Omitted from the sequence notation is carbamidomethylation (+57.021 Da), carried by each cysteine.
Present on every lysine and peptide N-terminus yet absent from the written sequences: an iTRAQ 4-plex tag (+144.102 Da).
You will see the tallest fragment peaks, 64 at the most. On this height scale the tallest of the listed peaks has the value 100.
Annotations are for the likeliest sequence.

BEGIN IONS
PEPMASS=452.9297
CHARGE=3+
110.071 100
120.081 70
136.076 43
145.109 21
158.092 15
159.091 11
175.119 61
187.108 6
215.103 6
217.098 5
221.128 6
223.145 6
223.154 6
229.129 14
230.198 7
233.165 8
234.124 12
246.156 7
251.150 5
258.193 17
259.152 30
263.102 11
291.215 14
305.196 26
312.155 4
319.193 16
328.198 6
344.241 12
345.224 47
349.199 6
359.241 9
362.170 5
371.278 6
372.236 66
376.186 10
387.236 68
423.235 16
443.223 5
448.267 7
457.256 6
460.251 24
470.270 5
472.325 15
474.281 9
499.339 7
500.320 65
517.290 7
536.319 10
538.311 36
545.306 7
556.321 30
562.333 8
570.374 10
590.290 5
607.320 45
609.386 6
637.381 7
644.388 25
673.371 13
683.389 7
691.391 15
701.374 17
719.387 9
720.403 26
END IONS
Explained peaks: 175.12 y1 +R, 246.16 y2 +A, 345.22 y3 +V, 460.25 y4 +D, 607.32 y5 +F, 720.40 y6 +L, 258.19 b1 +L, 387.24 b2 +E, 500.32 b3 +I, 637.38 b4 +H, 319.19 b4²⁺, 556.32 b8²⁺, 158.09 y1-NH3, 229.13 y2-NH3, 328.20 y3-NH3, 443.22 y4-NH3, 590.29 y5-NH3, 230.20 a1, 359.24 a2, 472.33 a3, 609.39 a4, 187.11 DV-CO internal, 215.10 DV internal, 223.15 IH-CO internal, 251.15 IH internal, 263.10 FD internal, 362.17 FDV internal, 376.19 LFD internal, 110.07 Imm-H, 120.08 Imm-F, 145.11 cleaved tag
Top candidate: LEIHLFDVAR
Confidence: firm
PTMs: only the fixed ones | Molecular formula: C60[13C]3H101N16[15N]O16 | Share of listed intensity explained: 61% | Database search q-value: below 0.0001 | Taxon: Mus musculus | Measured neutral mass: 1355.767 Da | Residues the ladder does not order: none

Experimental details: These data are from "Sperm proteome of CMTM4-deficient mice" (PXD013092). The sample analysed here came from Mus musculus. The sample: material: sperm; itraq mix: Cmtm4 knockout and wild type. Digestion of the proteins employed trypsin. Tandem mass spectra were obtained on Q Exactive.